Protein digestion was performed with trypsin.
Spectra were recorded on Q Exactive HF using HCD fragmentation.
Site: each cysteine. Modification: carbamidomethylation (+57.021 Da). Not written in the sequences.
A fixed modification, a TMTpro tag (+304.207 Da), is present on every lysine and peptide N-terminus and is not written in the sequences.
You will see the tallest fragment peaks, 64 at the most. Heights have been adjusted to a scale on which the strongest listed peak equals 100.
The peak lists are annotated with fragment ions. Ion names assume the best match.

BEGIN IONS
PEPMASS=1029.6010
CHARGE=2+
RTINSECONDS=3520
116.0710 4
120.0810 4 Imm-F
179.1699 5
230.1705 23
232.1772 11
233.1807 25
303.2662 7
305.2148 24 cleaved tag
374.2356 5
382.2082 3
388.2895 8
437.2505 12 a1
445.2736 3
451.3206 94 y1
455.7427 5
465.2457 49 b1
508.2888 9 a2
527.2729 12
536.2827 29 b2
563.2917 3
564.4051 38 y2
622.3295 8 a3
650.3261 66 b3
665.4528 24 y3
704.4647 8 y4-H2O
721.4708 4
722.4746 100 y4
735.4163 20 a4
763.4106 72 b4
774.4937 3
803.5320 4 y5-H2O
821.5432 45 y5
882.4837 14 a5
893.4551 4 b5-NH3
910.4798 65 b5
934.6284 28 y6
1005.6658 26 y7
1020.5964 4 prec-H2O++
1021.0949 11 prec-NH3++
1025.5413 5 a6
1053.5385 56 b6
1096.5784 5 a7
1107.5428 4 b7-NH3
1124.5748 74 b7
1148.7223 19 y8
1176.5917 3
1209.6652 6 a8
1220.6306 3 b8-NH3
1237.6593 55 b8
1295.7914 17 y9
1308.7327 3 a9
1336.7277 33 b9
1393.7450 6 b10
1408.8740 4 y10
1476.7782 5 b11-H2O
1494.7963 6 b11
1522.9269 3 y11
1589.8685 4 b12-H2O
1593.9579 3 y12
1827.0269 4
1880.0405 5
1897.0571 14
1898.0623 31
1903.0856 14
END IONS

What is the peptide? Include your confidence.
1. CANLFE(+14.02)ALVGTLK, 0.90

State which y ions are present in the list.
y1, y2, y3, y4, y5, y6, y7, y8, y9, y10, y11 and y12.